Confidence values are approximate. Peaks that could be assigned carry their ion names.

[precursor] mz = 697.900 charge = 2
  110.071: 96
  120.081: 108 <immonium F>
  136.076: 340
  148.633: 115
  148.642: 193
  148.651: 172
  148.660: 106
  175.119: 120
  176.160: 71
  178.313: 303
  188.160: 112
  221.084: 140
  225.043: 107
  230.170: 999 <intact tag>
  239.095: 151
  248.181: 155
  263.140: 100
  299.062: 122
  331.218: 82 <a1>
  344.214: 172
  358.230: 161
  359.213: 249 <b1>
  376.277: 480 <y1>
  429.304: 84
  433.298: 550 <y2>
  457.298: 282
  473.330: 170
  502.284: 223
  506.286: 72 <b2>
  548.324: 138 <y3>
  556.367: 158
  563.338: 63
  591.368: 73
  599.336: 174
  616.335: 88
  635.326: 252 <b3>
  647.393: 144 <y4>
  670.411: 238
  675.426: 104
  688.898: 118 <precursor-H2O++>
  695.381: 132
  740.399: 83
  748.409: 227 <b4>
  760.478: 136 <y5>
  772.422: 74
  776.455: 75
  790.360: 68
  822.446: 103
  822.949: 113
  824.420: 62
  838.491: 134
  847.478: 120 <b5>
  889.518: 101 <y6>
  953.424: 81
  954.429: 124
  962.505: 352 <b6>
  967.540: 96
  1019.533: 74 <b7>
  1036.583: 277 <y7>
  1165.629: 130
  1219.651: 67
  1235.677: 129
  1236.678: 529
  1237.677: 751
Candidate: [TMT6plex]-EFELVDGK[TMT6plex] (confident)
Chemical formula: C58[13C]8H105N11[15N]2O19
Calculated mass: 1393.7859 Da
Neutral mass: 1393.785 Da

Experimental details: The sample derives from Arabidopsis thaliana. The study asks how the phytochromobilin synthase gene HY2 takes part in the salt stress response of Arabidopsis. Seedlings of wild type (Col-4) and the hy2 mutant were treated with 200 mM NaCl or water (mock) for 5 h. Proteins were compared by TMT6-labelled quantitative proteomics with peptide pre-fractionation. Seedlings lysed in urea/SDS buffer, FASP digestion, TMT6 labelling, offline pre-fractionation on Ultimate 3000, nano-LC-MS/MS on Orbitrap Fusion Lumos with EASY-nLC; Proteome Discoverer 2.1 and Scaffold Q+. The proteins underwent trypsin digestion. Fragmentation: HCD; instrument: Orbitrap Fusion Lumos.